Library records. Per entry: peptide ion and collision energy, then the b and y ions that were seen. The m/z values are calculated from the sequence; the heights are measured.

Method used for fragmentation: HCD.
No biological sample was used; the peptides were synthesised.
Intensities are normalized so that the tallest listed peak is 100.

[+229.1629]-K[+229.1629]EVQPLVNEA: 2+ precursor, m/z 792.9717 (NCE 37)
```
219.098	1 [y2]
333.140	5 [y3]
432.209	1 [y4]
520.829	56 [b5++]
577.371	100 [b6++]
587.428	5 [b1]
626.905	27 [b7++]
642.346	4 [y6]
683.927	15 [b8++]
716.471	8 [b2]
748.448	4 [b9++]
815.539	9 [b3]
943.598	21 [b4]
1153.734	5 [b6]
1252.803	3 [b7]
```

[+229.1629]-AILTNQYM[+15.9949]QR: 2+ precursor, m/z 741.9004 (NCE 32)
```
175.119	44 [y1]
301.207	100 [b1]
303.178	9 [y2]
414.291	90 [b2]
450.213	4 [y3]
527.375	52 [b3]
613.276	4 [y4]
628.423	28 [b4]
855.378	7 [y6]
870.525	53 [b6]
956.425	20 [y7]
1033.588	33 [b7]
1069.510	20 [y8]
1180.623	5 [b8]
1182.594	15 [y9]
```

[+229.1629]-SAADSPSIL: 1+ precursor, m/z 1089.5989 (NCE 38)
```
245.186	1 [y2]
317.202	21 [b1]
388.239	26 [b2]
429.271	3 [y4]
459.276	19 [b3]
574.303	100 [b4]
631.330	1 [y6]
661.335	23 [b5]
758.388	4 [b6]
845.420	11 [b7]
958.504	2 [b8]
```

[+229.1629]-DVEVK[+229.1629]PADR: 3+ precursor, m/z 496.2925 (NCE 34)
```
175.119	73 [y1]
290.146	5 [y2]
345.197	17 [b1]
408.250	3 [y5++]
444.266	6 [b2]
457.785	17 [y6++]
458.236	11 [y4]
515.321	71 [b5++]
522.306	6 [y7++]
563.847	2 [b6++]
571.840	29 [y8++]
573.308	16 [b3]
599.366	9 [b7++]
656.879	100 [b8++]
672.377	5 [b4]
```

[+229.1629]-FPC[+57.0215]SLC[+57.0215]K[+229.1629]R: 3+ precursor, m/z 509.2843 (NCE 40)
```
175.119	37 [y1]
266.692	4 [y2++]
346.707	1 [y3++]
377.239	68 [b1]
403.249	2 [y4++]
446.765	5 [y5++]
474.291	8 [b2]
526.781	6 [y6++]
532.377	2 [y2]
575.307	100 [y7++]
634.322	13 [b3]
676.367	16 [b7++]
692.407	3 [y3]
721.354	21 [b4]
805.492	2 [y4]
834.438	6 [b5]
892.524	4 [y5]
1052.554	5 [y6]
1149.607	12 [y7]
```

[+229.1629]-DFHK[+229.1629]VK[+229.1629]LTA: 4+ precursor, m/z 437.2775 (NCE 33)
```
191.103	15 [y2]
315.166	87 [b3++]
329.532	100 [b4+++]
345.197	92 [b1]
362.555	46 [b5+++]
418.948	3 [y7+++]
467.971	7 [y8+++]
481.641	89 [b6+++]
492.266	75 [b2]
493.795	34 [b4++]
519.336	18 [b7+++]
543.329	7 [b5++]
559.389	28 [y6++]
627.919	2 [y7++]
629.324	3 [b3]
661.445	15 [y4]
760.513	13 [y5]
```

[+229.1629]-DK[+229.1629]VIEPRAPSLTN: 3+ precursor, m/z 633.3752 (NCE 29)
```
133.061	16 [y1]
234.108	12 [y2]
345.197	13 [b1]
351.731	9 [b2++]
401.265	17 [b3++]
457.807	17 [b4++]
522.329	100 [b5++]
531.277	3 [y5]
602.314	3 [y6]
648.906	8 [b7++]
684.424	4 [b8++]
776.467	7 [b10++]
777.464	10 [y12++]
833.009	17 [b11++]
855.468	36 [y8]
883.532	13 [b12++]
984.511	3 [y9]
1043.650	3 [b5]
1097.595	3 [y10]
1196.663	3 [y11]
```

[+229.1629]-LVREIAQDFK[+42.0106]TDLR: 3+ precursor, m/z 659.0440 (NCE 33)
```
175.119	5 [y1]
288.203	87 [y2]
299.716	2 [b3++]
343.254	1 [b1]
364.237	3 [b4++]
411.229	1 [y6++]
520.327	2 [b7++]
577.840	25 [b8++]
651.374	3 [b9++]
736.427	8 [b10++]
786.951	2 [b11++]
821.452	8 [y6]
844.464	100 [b12++]
901.006	2 [b13++]
936.479	2 [y7]
1064.537	2 [y8]
1301.741	1 [b9]
```

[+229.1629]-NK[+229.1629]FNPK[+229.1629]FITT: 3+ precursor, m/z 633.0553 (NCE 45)
```
120.066	9 [y1]
221.113	12 [y2]
344.213	42 [b1]
351.239	40 [b2++]
424.773	27 [b3++]
468.292	20 [y6++]
481.795	100 [b4++]
530.321	17 [b5++]
701.471	12 [b2]
708.950	6 [b6++]
782.484	2 [b7++]
838.524	3 [y5]
848.539	9 [b3]
935.576	17 [y6]
962.582	23 [b4]
1049.619	3 [y7]
1059.635	4 [b5]
1196.688	2 [y8]
```

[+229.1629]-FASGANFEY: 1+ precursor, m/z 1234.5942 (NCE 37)
```
182.081	1 [y1]
377.239	100 [b1]
448.276	69 [b2]
535.308	55 [b3]
592.329	83 [b4]
663.366	48 [b5]
777.409	60 [b6]
924.478	10 [b7]
1053.520	4 [b8]
```

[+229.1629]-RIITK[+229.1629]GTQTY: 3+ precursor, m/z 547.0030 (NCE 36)
```
182.081	88 [y1]
193.639	21 [b1++]
250.181	4 [b2++]
283.129	49 [y2]
306.723	5 [b3++]
357.247	7 [b4++]
386.271	28 [b1]
499.355	5 [b2]
535.876	19 [b5++]
564.387	22 [b6++]
612.439	9 [b3]
614.911	68 [b7++]
678.940	100 [b8++]
713.487	11 [b4]
729.464	16 [b9++]
926.514	6 [y6]
1027.562	5 [y7]
1140.646	6 [y8]
1253.730	5 [y9]
```